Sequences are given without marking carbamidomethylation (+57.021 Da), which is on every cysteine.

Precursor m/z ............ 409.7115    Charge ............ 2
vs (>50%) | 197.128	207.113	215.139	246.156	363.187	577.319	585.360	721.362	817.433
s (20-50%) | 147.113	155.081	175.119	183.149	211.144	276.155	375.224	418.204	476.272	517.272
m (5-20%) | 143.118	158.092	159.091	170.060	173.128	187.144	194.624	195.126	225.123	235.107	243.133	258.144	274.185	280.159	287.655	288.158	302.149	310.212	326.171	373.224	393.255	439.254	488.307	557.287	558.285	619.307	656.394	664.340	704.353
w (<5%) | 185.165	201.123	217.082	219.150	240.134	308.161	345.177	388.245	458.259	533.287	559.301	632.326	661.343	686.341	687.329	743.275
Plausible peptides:
- PGFVGDAR (confident)
Molecular formula: C36H55N11O11 | Monoisotopic mass: 817.4083 Da | Precursor mass error: +0.2 ppm | Share of listed intensity explained: 24% | Bond coverage: 6 of 7 | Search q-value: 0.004 | From protein: Basement membrane proteoglycan (unc-52, Q06561) | Protein's organism: Caenorhabditis elegans | Precursor neutral mass: 817.408 Da
Annotation:
  175.119 y1 +R
  246.156 y2 +A
  418.204 y4 +GD
  517.272 y5 +V
  664.340 y6 +F
  721.362 y7 +G
  155.081 b2 +PG
  302.149 b3 +F
  158.092 y1-NH3

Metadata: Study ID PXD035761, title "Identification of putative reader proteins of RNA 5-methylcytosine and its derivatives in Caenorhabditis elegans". The origin of the sample is Caenorhabditis elegans. The sample: material: whole worm lysate, RNA bait pulldown; time: gravid adult; medium: NGM plates with E. coli HB101. Digest: trypsin. The peptides were measured on Q Exactive. These are deconvoluted peaks, so an ion of higher charge, the precursor included, can appear at its 1+ m/z.